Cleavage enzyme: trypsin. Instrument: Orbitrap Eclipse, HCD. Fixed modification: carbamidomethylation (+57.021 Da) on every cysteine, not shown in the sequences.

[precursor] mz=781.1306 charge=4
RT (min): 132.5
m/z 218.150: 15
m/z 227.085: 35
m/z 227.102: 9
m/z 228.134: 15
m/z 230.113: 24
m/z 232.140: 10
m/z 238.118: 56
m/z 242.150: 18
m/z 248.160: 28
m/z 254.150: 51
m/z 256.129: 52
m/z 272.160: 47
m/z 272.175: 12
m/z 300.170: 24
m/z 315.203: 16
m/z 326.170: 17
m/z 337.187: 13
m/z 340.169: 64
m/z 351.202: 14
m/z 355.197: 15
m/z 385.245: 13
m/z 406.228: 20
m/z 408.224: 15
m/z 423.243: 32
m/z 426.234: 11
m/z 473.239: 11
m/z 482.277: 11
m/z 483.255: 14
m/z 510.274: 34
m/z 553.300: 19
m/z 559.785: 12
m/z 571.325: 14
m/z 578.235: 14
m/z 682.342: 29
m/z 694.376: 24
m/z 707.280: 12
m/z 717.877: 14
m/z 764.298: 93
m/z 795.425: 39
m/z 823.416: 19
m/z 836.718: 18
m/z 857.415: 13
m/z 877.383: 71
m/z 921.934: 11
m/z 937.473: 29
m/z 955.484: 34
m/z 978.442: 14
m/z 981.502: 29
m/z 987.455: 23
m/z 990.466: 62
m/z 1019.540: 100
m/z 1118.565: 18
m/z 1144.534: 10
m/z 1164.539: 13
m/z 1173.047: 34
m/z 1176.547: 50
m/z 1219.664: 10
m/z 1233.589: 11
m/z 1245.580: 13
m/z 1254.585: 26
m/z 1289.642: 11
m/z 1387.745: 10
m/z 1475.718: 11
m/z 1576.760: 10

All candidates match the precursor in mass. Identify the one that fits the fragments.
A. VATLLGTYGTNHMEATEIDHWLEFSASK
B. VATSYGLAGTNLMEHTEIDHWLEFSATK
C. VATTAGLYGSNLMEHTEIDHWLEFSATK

VATTAGLYGSNLMEHTEIDHWLEFSATK, candidate C. Compare the matched b and y ions: 2 for A, 15 for B and 19 for C.

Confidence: almost certain
Annotated peaks:
- y2, 248.160
- y4, 406.228
- y5, 553.300
- y6, 682.342
- y7, 795.425
- y8, 981.502
- y9, 1118.565
- y9^2+, 559.785
- y10, 1233.589
- y12, 1475.718
- y13, 1576.760
- y14^2+, 857.415
- y15^2+, 921.934
- y16^2+, 987.455
- y19^2+, 1144.534
- y20^2+, 1173.047
- y21^2+, 1254.585
- y21^3+, 836.718
- b3, 272.160
- y16-H2O^2+, 978.442
- y20-NH3^2+, 1164.539
- y21-H2O^2+, 1245.580
- b3-H2O, 254.150
- b4-H2O, 355.197
- b5-H2O, 426.234
- b6-H2O, 483.255
- internal TAG, 230.113
- internal AGL, 242.150
Probable co-eluting peptide: ASGPGLNTTGVPASLPVEFTIDAK [z=3] - y2 218.150, y6 694.376, y7 823.416, b11 955.484, y9 1019.540, y11 1219.664, y13 1387.745